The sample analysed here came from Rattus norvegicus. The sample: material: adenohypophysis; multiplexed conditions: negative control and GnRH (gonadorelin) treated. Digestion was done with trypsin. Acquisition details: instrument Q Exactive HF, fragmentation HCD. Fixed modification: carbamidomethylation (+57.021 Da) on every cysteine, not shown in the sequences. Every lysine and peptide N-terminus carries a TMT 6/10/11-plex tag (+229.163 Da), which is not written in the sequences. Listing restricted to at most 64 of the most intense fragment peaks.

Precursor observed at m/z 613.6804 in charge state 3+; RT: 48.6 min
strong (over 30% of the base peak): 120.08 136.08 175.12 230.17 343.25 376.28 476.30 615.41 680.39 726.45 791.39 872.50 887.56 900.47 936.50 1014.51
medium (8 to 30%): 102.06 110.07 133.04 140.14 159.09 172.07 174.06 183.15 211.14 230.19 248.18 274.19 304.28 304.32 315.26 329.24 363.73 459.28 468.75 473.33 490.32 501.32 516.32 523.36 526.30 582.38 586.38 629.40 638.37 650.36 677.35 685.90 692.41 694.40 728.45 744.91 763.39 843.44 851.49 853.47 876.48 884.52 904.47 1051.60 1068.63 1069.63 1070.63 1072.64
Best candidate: LSSYYGNVPLLEVR
Confidence in the match: 99%
Alternative assignments: nothing close
Mods: only the fixed ones
Molecular formula: C82[13C]4H136N19[15N]O24
Explained intensity: 36%
Backbone bonds with an ion: 10 of 13
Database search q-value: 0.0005
Organism: Rattus norvegicus
Fragment ions: 175.12 is y1; 274.19 is y2; 516.32 is y4; 629.40 is y5; 726.45 is y6; 363.73 is y6²⁺; 343.25 is b1; 680.39 is b4; 843.44 is b5; 900.47 is b6; 1014.51 is b7; 315.26 is a1; 102.06 is immonium E; 136.08 is immonium Y; 230.17 is intact tag